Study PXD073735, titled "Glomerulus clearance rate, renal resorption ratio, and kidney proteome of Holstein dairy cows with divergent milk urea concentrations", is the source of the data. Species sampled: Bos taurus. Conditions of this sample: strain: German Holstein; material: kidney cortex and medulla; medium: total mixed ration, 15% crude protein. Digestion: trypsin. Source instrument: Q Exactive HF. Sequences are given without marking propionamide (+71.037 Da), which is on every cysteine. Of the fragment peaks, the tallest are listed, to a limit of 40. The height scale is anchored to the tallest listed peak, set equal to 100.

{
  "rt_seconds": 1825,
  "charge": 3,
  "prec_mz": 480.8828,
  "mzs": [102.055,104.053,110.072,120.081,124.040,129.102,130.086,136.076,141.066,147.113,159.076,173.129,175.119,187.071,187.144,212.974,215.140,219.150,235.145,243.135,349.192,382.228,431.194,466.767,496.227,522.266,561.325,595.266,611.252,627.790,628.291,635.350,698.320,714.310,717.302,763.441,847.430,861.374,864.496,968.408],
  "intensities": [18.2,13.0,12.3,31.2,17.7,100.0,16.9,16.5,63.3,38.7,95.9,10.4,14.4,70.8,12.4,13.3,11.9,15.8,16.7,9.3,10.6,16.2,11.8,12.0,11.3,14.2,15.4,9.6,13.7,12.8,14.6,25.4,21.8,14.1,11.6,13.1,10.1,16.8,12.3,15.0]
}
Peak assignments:
102.055: imm. E
104.053: imm. M
129.102: y_1-H2O
130.086: y_1-NH3
147.113: y_1
159.076: a_2
187.071: b_2
349.192: y_3
496.227: y_4
611.252: y_5
627.790: y_11^2+
628.291: y_11^2+ iso1
717.302: b_7
968.408: y_8
Assignment: GEASKEDIDM[+15.9949]AMK
Conf.: 95%
Calculated monoisotopic mass: 1439.6272 Da
Error: -0.5 ppm
Matched intensity: 50%
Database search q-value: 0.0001
Protein: Hydroxyacyl-coenzyme A dehydrogenase, mitochondrial (HADH, F1N338)
Taxon: Bos taurus
Neutral mass: 1439.627 Da
Order taken from the database: G1-E2, A3-K5, E6-D7, A11-M12